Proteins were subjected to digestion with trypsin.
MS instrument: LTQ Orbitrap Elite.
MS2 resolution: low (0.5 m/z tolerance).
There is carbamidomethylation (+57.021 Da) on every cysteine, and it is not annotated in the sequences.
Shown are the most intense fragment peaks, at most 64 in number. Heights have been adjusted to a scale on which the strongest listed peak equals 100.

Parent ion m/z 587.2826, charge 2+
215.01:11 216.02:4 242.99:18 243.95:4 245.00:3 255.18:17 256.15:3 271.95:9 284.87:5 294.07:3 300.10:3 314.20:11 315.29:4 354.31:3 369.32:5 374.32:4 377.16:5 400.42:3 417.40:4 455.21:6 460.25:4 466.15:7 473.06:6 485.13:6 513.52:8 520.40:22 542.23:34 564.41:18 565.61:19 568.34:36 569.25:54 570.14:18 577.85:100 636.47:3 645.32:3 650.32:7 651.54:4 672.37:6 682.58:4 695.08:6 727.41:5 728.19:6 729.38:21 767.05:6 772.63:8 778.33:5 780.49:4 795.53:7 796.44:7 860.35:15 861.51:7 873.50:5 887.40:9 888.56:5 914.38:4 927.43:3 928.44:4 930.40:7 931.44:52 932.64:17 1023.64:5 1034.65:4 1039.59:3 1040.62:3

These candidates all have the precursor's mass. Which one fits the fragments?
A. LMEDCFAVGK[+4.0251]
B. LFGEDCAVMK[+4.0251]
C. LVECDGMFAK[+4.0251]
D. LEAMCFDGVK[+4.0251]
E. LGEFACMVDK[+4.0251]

Choice D, LEAMCFDGVK[+4.0251]. Ion types: b and y; matched: 5 for A, 2 for B, 3 for C, 9 for D and 3 for E.

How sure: 0.98
Peaks accounted for: {"y5": 569.25, "y6": 729.38, "y7": 860.35, "y8": 931.44, "b2": 242.99, "b3": 314.20, "y8-NH3": 914.38, "a2": 215.01, "precursor-H2O++": 577.85, "y5 M+1": 570.14, "y7 M+1": 861.51, "y8 M+1": 932.64}